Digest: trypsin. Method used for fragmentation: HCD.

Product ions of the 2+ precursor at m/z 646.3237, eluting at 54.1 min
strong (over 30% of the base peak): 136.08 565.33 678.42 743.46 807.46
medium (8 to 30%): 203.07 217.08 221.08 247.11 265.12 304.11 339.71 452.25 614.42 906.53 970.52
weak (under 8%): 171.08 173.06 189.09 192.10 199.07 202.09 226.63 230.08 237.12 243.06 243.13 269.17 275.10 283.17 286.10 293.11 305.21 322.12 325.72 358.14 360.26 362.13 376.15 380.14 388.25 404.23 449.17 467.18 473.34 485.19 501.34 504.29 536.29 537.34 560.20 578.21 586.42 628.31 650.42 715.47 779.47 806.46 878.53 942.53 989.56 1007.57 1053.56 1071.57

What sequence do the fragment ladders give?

Taking the precursor at m/z 646.3237 with its charge of 2+, we get a neutral mass of 1290.633 Da.

Beginning at water plus a proton (19.018), read the y ions from the C-terminus:
y2 221.08: +202.06 = possibly A + M, or D + S (order not shown)
y3 322.12: +101.04 = T
y4 485.19: +163.07 = Y
Delta (MH+ - last y): 806.45 = a gap, left open

b series, N-terminal residue first, counted from a proton (1.007):
b1 452.25: +451.24 = M(+15.99) with the terminal +304.21
b2 565.33: +113.08 = L/I
b3 678.42: +113.09 = L/I
b4 807.46: +129.04 = E
b5 970.52: +163.06 = Y
b6 1071.57: +101.05 = T
Gap between the last b ion and the whole peptide (MH+, less water): 202.06 = possibly A + M, or D + S (order not shown)

Together the steps give (tmtpro)-M(ox)LLEYT<202.06>, with each open stretch written as its mass. Mass does not tell L from I, so L stands for either.

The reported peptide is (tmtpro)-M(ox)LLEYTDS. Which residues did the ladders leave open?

202.06 = DS (calculated 202.059)
The whole peptide comes to 1290.634 Da, against 1290.633 measured.

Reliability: 0.99
Identified fragments:
136.08 Y immonium
189.09 int TD-CO
199.07 int TD-H2O
203.07 y2-H2O
217.08 int TD
221.08 y2
237.12 int YT-CO
243.13 int LE
247.11 int YT-H2O
265.12 int YT
275.10 int EY-H2O
293.11 int EY
304.11 y3-H2O
305.21 tag ion
322.12 y3
362.13 int YTD-H2O
380.14 int YTD
452.25 b1
467.18 y4-H2O
485.19 y4
501.34 b2-CH4SO
537.34 a2
565.33 b2
614.42 b3-CH4SO
650.42 a3
678.42 b3
743.46 b4-CH4SO
779.47 a4
807.46 b4
906.53 b5-CH4SO
942.53 a5
970.52 b5
1007.57 b6-CH4SO
1053.56 b6-H2O
1071.57 b6